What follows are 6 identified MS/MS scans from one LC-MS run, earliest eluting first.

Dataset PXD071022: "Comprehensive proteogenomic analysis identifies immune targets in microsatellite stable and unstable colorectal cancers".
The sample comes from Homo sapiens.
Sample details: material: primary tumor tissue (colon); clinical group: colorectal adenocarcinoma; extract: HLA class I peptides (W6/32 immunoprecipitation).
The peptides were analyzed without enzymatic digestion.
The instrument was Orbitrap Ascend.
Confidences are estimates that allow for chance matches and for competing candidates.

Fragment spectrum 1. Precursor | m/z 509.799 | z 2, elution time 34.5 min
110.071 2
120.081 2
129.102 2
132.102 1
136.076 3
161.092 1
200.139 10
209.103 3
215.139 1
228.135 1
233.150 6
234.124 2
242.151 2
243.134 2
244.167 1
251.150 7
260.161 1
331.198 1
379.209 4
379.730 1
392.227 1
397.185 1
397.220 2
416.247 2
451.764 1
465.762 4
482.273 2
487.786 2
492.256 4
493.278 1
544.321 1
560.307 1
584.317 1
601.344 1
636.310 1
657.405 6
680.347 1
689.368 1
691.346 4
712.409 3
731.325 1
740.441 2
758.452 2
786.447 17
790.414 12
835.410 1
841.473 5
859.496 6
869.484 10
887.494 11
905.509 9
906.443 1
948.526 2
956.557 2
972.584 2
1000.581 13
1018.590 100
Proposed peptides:
1. TSRKALETL, probability 0.98
Species: Homo sapiens
Annotated peaks:
132.102 → y_1
161.092 → a_2
215.139 → y_2-H2O
233.150 → y_2
544.321 → b_5
657.405 → b_6
758.452 → a_7
786.447 → b_7
859.496 → a_8
869.484 → b_8-H2O
887.494 → b_8
1018.590 → parent

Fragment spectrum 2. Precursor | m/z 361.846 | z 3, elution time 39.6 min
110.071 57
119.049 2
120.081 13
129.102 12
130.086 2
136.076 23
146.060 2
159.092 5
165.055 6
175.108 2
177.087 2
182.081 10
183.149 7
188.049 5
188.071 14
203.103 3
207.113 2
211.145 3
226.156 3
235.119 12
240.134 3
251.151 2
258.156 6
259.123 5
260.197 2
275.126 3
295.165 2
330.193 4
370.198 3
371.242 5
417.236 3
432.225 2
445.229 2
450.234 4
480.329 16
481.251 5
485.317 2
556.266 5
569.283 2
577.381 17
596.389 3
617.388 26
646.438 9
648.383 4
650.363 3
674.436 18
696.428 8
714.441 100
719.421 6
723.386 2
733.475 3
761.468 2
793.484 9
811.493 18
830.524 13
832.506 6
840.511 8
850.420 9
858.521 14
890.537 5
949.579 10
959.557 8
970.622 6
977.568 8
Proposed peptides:
1. NTEGLHHLY, probability 0.99
Annotated peaks:
110.071 → immonium H
136.076 → immonium Y
182.081 → y_1
295.165 → y_2
370.198 → y_6++
432.225 → y_3
569.283 → y_4
850.420 → y_7-H2O

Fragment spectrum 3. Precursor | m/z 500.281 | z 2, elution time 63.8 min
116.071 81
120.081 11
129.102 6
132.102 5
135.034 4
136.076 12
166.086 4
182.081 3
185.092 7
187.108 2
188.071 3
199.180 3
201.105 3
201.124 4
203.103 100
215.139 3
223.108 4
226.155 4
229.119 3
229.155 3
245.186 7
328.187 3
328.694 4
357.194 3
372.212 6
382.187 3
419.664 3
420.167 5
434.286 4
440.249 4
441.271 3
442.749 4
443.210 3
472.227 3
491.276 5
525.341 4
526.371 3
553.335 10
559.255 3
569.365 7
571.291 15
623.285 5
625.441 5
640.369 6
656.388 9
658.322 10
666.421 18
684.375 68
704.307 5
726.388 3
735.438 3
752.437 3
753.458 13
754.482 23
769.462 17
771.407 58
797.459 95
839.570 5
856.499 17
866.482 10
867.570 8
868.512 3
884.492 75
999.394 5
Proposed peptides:
1. MPKDVIISP, probability 0.99
Species: Homo sapiens
Annotated peaks:
116.071 → y_1
185.092 → y_2-H2O
201.105 → a_2
201.124 → internal IS
203.103 → y_2
226.155 → internal PK
328.187 → internal DVI
357.194 → b_3
440.249 → internal PKDV
441.271 → internal DVII
442.749 → b_8++
472.227 → b_4
491.276 → parent-H2O++
553.335 → internal PKDVI
571.291 → b_5
666.421 → internal PKDVII
684.375 → b_6
753.458 → y_7-H2O
769.462 → a_7
797.459 → b_7
856.499 → a_8
866.482 → b_8-H2O
868.512 → y_8
884.492 → b_8

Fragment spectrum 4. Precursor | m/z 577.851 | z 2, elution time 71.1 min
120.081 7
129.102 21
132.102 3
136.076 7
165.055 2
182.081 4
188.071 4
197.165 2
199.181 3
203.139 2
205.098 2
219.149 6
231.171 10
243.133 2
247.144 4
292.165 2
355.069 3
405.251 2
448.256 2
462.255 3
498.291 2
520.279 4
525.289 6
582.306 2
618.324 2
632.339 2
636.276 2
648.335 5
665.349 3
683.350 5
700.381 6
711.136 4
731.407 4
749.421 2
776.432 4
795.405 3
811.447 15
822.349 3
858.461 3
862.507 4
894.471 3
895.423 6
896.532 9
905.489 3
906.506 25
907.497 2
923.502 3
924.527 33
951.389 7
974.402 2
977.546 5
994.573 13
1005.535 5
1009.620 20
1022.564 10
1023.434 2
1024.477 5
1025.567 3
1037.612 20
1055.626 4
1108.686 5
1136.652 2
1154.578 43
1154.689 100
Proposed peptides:
1. YRYVTKLLV, probability 0.98
Species: Homo sapiens
Annotated peaks:
136.076 → immonium Y
231.171 → y_2
582.306 → b_4
683.350 → b_5
811.447 → b_6
896.532 → a_7
907.497 → b_7-NH3
924.527 → b_7
1009.620 → a_8
1037.612 → b_8
1154.689 → parent
Probable second peptide in the scan: KYIDQKFVL (2+, m/z 577.33): y_1 132.102, b_2 292.165, b_3 405.251, b_4 520.279, b_5 648.335, y_6 749.421, b_6 776.432, y_7 862.507, b_7 923.502, b_8 1022.564, y_8 1025.567

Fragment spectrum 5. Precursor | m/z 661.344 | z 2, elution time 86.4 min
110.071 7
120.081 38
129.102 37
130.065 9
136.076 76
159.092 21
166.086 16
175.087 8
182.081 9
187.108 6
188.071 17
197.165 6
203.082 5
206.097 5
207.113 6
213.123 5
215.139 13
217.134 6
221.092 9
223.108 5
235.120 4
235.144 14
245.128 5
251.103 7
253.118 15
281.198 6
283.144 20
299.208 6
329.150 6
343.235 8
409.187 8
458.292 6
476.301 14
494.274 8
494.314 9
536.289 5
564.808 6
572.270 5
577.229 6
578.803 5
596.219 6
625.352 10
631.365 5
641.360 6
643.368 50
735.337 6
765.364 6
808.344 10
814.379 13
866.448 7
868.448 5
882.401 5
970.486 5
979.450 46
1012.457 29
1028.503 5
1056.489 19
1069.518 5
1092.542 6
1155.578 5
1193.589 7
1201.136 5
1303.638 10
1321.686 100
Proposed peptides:
1. KTLPFYKDYF, probability 0.99
Annotated peaks:
120.081 → immonium F
136.076 → immonium Y
166.086 → y_1
213.123 → b_2-NH3
329.150 → y_2
343.235 → b_3
536.289 → internal PFYK
572.270 → y_4
578.803 → b_9++
735.337 → y_5
814.379 → internal PFYKDY
882.401 → y_6
979.450 → y_7
1092.542 → y_8
1193.589 → y_9
1321.686 → parent

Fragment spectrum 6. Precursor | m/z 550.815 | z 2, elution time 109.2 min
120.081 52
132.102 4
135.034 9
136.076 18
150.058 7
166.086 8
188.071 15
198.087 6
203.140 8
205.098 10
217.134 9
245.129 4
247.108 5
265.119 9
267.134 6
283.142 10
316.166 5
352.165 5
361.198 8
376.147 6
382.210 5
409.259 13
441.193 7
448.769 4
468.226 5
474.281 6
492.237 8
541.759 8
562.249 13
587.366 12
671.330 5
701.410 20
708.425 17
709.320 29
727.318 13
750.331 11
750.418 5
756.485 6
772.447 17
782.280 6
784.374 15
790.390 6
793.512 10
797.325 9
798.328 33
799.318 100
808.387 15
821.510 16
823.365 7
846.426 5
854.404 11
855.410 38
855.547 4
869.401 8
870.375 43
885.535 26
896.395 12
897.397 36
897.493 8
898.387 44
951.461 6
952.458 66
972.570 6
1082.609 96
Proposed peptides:
1. QSLANLIRW, probability 0.90
Species: Homo sapiens
Annotated peaks:
198.087 → b_2-H2O
205.098 → y_1
361.198 → y_2
382.210 → b_4-H2O
448.769 → b_8++
474.281 → y_3
587.366 → y_4
701.410 → y_5
772.447 → y_6
885.535 → y_7
972.570 → y_8